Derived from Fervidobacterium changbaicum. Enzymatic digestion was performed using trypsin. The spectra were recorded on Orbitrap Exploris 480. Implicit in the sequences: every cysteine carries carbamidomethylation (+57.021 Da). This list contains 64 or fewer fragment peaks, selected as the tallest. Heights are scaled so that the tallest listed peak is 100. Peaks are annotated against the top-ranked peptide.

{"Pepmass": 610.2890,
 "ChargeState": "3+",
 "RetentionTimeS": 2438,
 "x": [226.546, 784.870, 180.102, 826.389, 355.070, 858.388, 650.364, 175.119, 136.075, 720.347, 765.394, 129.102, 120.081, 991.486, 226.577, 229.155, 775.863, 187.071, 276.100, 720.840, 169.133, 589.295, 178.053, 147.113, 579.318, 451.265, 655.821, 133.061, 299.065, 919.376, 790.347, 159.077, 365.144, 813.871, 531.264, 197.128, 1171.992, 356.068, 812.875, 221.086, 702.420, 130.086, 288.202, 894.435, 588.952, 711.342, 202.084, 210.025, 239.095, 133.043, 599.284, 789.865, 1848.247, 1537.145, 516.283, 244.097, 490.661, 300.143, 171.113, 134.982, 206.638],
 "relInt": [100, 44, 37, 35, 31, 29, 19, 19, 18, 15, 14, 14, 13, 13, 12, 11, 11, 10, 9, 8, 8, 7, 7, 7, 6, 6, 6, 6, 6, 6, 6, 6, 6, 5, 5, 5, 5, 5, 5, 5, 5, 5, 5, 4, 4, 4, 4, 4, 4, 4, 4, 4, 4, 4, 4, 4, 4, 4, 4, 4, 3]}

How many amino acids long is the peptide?
A total of 14 residues.

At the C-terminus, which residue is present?
Arginine, symbol R.

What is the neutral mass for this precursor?
It is 1827.845 Da, since (m/z − 1.00728) × 3 gives that value.

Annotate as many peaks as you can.
136.075 is imm. Y, 175.119 is y1, 197.128 is b2-CH4SO, 288.202 is y2, 451.265 is y3, 579.318 is y4, 588.952 is precursor-CH4SO 3+, 650.364 is y5, 655.821 is y10 2+, 711.342 is y11-H2O 2+, 720.347 is y11 2+, 765.394 is y6, 775.863 is y12-H2O 2+, 784.870 is y12 2+, 826.389 is y13-CH4SO 2+, 858.388 is y13 2+, 894.435 is y7, 991.486 is y8

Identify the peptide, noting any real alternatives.
IM[+15.9949]EERYPEDAQYIR
Confidence: 0.99

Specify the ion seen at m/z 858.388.
m/z 858.388 is due to y13 2+, that is, the last 13 residues (MEERYPEDAQYIR), charge 2+.

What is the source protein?
HAD family phosphatase (CBS1_08855, A0ABX5QUK2), residues 67 to 80.